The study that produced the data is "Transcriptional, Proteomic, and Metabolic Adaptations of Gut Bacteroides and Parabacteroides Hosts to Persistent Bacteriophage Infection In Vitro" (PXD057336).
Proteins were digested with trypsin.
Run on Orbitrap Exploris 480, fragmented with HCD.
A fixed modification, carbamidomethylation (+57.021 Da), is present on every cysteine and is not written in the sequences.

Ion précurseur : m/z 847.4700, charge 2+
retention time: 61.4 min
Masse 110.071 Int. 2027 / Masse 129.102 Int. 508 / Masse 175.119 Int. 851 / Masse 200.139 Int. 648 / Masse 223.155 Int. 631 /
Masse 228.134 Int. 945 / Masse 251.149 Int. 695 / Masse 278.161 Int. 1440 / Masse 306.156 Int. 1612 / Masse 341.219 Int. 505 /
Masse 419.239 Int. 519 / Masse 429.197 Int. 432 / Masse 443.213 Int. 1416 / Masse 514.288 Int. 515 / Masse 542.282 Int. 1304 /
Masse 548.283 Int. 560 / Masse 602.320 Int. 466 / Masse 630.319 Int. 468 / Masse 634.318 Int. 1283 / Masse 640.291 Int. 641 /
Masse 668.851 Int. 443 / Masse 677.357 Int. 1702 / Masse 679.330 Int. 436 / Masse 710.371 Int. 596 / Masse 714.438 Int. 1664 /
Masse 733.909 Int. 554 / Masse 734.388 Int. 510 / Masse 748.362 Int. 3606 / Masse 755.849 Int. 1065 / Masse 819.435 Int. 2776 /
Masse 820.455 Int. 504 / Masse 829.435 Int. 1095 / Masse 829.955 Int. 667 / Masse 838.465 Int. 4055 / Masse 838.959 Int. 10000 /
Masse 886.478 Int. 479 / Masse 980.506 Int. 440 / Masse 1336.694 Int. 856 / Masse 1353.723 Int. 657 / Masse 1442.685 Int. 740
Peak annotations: y1 175.119, a2 200.139, b2 228.134, b3 341.219, internal-PLQEGD 640.291, y12-NH3 2+ 668.851, y6 714.438, y13 2+ 733.909, parent-H2O 2+ 838.465, parent-NH3 2+ 838.959, y8 886.478, b9 980.506, y12-NH3 1336.694, y12 1353.723
Proposed sequence: QVLPLQEGDNVIGRR 90%
Formula: C72H124N24O23
Precursor error: -1.0 ppm
Matched intensity: 45%
Precursor neutral mass: 1692.925 Da